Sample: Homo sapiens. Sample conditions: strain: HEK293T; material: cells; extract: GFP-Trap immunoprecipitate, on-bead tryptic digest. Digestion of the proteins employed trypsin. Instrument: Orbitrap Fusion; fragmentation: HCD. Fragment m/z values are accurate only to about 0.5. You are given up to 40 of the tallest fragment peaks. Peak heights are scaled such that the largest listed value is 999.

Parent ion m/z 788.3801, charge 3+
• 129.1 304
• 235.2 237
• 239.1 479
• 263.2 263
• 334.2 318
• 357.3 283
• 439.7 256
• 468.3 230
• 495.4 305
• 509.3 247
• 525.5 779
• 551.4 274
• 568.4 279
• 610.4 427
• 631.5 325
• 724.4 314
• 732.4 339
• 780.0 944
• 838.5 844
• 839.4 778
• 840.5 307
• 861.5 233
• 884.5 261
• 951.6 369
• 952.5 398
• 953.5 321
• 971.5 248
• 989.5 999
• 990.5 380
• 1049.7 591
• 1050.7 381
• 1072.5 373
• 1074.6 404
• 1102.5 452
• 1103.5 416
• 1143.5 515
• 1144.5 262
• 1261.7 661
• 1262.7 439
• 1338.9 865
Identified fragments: y4 = 551.4 | y7 +WSQ = 952.5 | y8 +P = 1049.7 | y8(2+) = 525.5 | y10 +PD = 1261.7 | y10(2+) = 631.5 | b7 = 732.4 | b8 +E = 861.5 | b9 +Q = 989.5 | b9(2+) = 495.4 | b10 +I = 1102.5 | y1-H2O = 129.1 | b9-H2O = 971.5 | b9 isotope = 990.5 | y8 isotope = 1050.7 | y10 isotope = 1262.7
Sequence: TSNRASDEQIPDPWSQYLQK
Confidence: probable
Mods: none | Formula: C102H155N29O36 | Mass error: -0.2 ppm | Intensity explained: 42% | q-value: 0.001 | Protein: Trafficking protein particle complex subunit 8 (TRAPPC8, Q9Y2L5) | Protein's organism: Homo sapiens | Observed mass: 2362.118 Da | Order not fixed by the main ion series: T1-D7, P11-D12, W14-Q16, Y17-K20